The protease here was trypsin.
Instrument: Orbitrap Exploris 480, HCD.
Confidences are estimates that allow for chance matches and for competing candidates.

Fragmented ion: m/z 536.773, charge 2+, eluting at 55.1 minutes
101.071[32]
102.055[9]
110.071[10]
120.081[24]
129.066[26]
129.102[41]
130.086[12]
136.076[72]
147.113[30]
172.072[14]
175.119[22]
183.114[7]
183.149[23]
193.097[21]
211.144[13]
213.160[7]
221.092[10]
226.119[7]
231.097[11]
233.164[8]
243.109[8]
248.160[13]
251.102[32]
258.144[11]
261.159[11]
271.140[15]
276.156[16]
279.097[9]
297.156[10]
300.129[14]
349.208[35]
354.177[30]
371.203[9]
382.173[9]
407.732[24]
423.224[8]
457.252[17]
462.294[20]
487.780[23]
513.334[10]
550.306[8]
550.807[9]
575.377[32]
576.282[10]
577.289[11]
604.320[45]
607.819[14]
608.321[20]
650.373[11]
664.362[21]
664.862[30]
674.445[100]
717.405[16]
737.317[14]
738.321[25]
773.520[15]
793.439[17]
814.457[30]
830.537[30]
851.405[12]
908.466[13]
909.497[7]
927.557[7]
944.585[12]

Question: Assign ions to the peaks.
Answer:
| m/z | ion |
|---|---|
| 175.119 | y1 |
| 457.252 | y4 |
| 604.320 | y5 |
| 717.405 | y6 |
| 814.457 | y7 |
| 407.732 | y7²⁺ |
| 102.055 | a1 |
| 231.097 | a2 |
| 120.081 | F immonium |

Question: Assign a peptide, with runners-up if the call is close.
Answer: EEPLFANPR (near certain, 99%)

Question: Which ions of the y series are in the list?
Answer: y1, y4, y5, y6 and y7.

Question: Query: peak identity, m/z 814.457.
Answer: Identity of m/z 814.457: y7 - the last 7 residues (PLFANPR), charge 1+.